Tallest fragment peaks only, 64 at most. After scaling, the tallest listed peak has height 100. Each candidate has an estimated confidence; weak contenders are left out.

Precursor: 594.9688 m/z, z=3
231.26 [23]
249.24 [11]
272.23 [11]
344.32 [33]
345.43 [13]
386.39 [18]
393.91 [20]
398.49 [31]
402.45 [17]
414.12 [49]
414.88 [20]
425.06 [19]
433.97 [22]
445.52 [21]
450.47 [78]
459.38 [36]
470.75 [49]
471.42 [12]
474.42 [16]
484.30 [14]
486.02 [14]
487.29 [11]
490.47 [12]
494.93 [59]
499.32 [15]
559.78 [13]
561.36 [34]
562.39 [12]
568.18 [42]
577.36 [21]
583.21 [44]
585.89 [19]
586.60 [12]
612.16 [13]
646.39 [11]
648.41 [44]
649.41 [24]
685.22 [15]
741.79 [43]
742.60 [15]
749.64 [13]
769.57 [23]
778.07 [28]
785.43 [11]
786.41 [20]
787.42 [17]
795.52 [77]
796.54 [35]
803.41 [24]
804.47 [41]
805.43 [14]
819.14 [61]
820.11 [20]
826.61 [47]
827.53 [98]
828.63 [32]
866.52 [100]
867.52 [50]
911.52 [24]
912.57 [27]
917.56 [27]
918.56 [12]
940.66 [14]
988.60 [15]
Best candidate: VESWSQSIAFSSDIVK [90%]
Modified residues: none | Molecular formula: C80H123N19O27 | Explained intensity: 52% | Cleavages seen: 8 of 15 | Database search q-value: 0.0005
Peaks accounted for: 474.42 (y4) | 561.36 (y5) | 648.41 (y6) | 795.52 (y7) | 398.49 (y7^2) | 866.52 (y8) | 433.97 (y8^2) | 490.47 (y9^2) | 778.07 (y14^2) | 804.47 (b7) | 917.56 (b8) | 459.38 (b8^2) | 988.60 (b9) | 494.93 (b9^2) | 568.18 (b10^2) | 612.16 (b11^2) | 819.14 (b15^2) | 484.30 (b4-H2O) | 786.41 (b7-H2O) | 450.47 (b8-H2O^2) | 486.02 (b9-H2O^2) | 646.39 (b12-H2O^2) | 562.39 (y5+i) | 649.41 (y6+i) | 796.54 (y7+i) | 805.43 (b7+i) | 867.52 (y8+i) | 918.56 (b8+i)

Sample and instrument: Species in the dataset: Bathymodiolus thermophilus and Bathymodiolus azoricus. Experimental condition: material: gill tissue. Digested with trypsin. Low-resolution MS/MS; allow 0.5 m/z on fragment masses.